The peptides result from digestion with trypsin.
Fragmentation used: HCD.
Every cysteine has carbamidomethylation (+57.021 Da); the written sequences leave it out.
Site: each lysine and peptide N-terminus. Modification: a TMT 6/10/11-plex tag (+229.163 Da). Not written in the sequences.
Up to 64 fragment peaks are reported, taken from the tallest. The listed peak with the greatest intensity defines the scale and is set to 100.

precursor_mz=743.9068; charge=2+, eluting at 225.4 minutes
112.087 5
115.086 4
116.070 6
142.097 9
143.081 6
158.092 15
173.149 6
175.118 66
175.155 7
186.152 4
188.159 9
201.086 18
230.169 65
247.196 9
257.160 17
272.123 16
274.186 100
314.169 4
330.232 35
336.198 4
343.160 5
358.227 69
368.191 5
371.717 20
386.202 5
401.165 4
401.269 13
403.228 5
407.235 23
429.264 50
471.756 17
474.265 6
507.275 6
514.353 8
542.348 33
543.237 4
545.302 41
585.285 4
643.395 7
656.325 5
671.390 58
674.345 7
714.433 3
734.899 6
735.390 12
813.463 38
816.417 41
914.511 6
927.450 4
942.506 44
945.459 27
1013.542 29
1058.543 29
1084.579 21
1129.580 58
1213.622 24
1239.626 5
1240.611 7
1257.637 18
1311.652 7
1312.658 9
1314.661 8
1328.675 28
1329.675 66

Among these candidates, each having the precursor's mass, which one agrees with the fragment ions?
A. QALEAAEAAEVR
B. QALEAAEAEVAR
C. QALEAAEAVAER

QALEAAEAAEVR, option A. Count of matched b and y ions: 19 for A, 15 for B and 15 for C.

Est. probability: 0.99
Labelled peaks:
  175.12 y1
  274.19 y2
  403.23 y3
  474.27 y4
  545.30 y5
  674.35 y6
  816.42 y8
  945.46 y9
  1058.54 y10
  1129.58 y11
  358.23 b1
  429.26 b2
  542.35 b3
  671.39 b4
  813.46 b6
  942.51 b7
  1013.54 b8
  1084.58 b9
  1213.62 b10
  158.09 y1-NH3
  257.16 y2-NH3
  386.20 y3-NH3
  927.45 y9-H2O
  330.23 a1
  401.27 a2
  514.35 a3
  643.40 a4
  914.51 a7
  734.90 p-H2O++
  735.39 p-NH3++
  115.09 int AA-CO
  143.08 int AA
  201.09 int EA
  272.12 int EAA
  314.17 int ALE
  343.16 int AAEA
  401.17 int EAAE
  112.09 R-NH3 immonium
  230.17 intact tag